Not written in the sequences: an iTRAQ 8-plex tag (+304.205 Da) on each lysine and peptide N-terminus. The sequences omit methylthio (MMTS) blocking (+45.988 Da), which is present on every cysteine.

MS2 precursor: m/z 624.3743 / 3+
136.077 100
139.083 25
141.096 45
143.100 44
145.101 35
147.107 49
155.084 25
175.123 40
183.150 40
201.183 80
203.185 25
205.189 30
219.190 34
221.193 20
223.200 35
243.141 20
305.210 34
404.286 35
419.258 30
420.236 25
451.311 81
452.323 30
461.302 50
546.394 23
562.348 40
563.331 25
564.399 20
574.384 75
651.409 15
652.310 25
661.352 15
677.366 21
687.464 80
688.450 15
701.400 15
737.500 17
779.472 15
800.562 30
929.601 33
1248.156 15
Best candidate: VGLLLEYEAQK (high)
Modified residues: only the fixed ones; Formula: C72[13C]14H143N19[15N]2O24; Monoisotopic mass: 1870.1025 Da; Explained intensity: 40%; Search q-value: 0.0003; Protein's organism: Homo sapiens; Neutral mass: 1870.101 Da; Order taken from the database: E8-Q10
Fragment matches:
mz,ion
451.31,y1 +K
779.47,y4 +EAQ
404.29,b1 +V
461.30,b2 +G
574.38,b3 +L
687.46,b4 +L
800.56,b5 +L
929.60,b6 +E
562.35,y2-NH3
546.39,a3
136.08,imm. Y

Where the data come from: The sample was prepared from Homo sapiens. Sample details: strain: Calu-3; material: cells. The digest was prepared with trypsin. Data acquired on TripleTOF 5600.